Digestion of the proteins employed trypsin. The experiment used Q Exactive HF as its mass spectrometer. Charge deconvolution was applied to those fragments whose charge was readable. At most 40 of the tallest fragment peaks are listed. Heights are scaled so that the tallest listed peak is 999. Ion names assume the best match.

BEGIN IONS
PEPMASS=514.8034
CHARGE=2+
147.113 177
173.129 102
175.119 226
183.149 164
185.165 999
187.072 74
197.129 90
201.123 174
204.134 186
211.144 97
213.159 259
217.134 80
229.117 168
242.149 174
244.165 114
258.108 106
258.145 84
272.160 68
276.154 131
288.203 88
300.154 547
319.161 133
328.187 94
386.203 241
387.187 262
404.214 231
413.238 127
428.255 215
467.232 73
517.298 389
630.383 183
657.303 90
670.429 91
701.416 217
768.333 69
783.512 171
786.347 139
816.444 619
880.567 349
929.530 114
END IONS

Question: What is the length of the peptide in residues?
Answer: Number of residues: 9.

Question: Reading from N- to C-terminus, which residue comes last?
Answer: Residue: lysine (K).

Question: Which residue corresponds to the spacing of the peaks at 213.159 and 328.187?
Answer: Difference 115.028, in line with aspartate (D) (residue mass 115.027).

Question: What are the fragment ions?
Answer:
147.113 y1 +K
276.154 y2 +E
404.214 y3 +Q
517.298 y4 +I
630.383 y5 +I
701.416 y6 +A
816.444 y7 +D
929.530 y8 +L
213.159 b2 +VL
328.187 b3 +D
258.145 y2-H2O
386.203 y3-H2O
387.187 y3-NH3
185.165 a2
187.072 internal-DA
201.123 internal-LD-CO
229.117 internal-LD
242.149 internal-IQ
258.108 internal-QE
300.154 internal-LDA
413.238 internal-LDAI

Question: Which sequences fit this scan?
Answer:
#1 VLDAIIQEK | secure, 99%

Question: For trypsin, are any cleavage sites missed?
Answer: No site was missed.